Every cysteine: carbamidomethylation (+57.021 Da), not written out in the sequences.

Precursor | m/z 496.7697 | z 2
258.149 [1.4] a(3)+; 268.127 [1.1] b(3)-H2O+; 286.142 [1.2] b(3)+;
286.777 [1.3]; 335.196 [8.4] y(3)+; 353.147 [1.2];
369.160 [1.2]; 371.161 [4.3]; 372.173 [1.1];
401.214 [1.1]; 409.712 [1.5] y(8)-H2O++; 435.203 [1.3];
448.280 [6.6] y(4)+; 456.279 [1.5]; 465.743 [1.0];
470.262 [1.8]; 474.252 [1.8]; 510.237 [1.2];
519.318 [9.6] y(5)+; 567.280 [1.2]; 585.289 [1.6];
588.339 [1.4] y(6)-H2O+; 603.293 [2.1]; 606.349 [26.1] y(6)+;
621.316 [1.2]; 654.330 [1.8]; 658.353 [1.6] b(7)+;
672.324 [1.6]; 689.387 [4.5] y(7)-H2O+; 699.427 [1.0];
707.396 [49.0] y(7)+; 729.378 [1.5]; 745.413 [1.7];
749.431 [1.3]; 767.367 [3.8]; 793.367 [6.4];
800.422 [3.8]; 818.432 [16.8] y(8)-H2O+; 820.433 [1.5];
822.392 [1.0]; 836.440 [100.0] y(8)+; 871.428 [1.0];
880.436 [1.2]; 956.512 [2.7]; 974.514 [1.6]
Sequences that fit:
1. GVETSALTSK | 99%
Theoretical neutral mass: 991.5186 Da
Precursor error: +6.3 ppm
Intensity explained: 80%
Bond coverage: 6 of 9
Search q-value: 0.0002
Precursor neutral mass: 991.525 Da
Peptide ends: one end was not made by the enzyme

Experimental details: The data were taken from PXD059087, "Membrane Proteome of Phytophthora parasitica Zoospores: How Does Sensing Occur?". The material is from Phytophthora nicotianae. Cleaved with trypsin. Analysis was carried out on timsTOF Pro.